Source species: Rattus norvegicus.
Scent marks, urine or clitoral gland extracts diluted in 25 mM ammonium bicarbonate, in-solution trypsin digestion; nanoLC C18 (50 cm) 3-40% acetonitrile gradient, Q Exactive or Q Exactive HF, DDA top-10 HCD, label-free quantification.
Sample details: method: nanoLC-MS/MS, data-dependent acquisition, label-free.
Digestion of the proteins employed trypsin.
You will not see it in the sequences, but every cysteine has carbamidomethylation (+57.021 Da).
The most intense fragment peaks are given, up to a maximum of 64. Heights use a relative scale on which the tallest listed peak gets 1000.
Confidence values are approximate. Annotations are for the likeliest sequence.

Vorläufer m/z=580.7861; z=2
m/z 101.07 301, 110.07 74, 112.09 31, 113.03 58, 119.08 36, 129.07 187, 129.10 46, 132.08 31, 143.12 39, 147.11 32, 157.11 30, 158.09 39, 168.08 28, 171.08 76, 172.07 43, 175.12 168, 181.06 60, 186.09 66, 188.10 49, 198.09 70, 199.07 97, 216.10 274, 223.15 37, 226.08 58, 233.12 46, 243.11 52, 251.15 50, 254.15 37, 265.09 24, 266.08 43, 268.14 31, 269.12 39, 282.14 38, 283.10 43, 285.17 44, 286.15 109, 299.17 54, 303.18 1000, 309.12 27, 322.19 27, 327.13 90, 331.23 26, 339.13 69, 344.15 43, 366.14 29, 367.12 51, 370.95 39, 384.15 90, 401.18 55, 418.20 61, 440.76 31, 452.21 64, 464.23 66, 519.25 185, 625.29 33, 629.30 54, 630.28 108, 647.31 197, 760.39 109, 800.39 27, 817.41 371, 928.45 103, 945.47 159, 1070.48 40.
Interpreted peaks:
y1	175.12
y2	303.18
y3	418.20
y4	519.25
y5	647.31
y6	760.39
y7	817.41
y8	945.47
b2	216.10
b3	344.15
b4	401.18
y1-H2O	157.11
y1-NH3	158.09
y2-H2O	285.17
y2-NH3	286.15
y5-H2O	629.30
y5-NH3	630.28
y7-NH3	800.39
y8-NH3	928.45
y8-H2O++	464.23
b2-H2O	198.09
b2-NH3	199.07
b3-NH3	327.13
b4-NH3	384.15
b6-NH3	625.29
a2	188.10
int(QG)	186.09
int(NQ)	243.11
int(QGL)	299.17
imm. Q	101.07
imm. R-NH3	112.09
Peptide call: TNQGLQTDQR
Reliability: very strong, 99%
Modified residues: none | Molecular formula: C45H77N17O19 | Calculated monoisotopic mass: 1159.5582 Da | Error: -0.4 ppm | Bonds covered: 8 of 9 | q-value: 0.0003 | Residues the ladder does not order: T1-N2